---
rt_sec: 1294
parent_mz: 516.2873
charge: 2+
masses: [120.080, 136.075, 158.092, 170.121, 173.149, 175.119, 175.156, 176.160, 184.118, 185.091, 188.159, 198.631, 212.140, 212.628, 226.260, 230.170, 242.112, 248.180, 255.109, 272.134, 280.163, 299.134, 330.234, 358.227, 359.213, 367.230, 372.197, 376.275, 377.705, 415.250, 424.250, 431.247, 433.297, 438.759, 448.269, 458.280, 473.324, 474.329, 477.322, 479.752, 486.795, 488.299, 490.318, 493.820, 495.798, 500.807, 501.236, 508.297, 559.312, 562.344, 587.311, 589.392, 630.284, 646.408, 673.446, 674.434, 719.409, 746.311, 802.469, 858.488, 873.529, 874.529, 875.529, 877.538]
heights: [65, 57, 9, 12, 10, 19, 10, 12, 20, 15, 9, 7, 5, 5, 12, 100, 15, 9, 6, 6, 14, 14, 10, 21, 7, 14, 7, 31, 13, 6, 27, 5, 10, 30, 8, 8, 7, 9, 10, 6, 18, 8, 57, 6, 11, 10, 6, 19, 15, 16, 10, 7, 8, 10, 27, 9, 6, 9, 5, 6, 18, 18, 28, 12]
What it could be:
#1 [Acetyl]-AAGGSGVGGK[TMT6plex] [0.99]
Modifications: acetylation on the N-terminus and a TMT 6/10/11-plex tag on K10
Formula: C40[13C]4H75N12[15N]O15
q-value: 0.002
Protein's organism: Homo sapiens
Neutral mass: 1030.560 Da
Annotated peaks:
mz,ion
185.09,b2
230.17,tag ion
242.11,b3
299.13,b4
367.23,y6 2+
376.28,y1
424.25,y8 2+
433.30,y2
490.32,y3
589.39,y4
646.41,y5

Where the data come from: The material is from Homo sapiens. Sample details: strain: SaOS-2; material: osteosarcoma cells; tmt mix: MST4 overexpression and empty vector control, three replicates each. The peptides result from digestion with trypsin. Fragmentation by HCD; spectra measured on Orbitrap Fusion.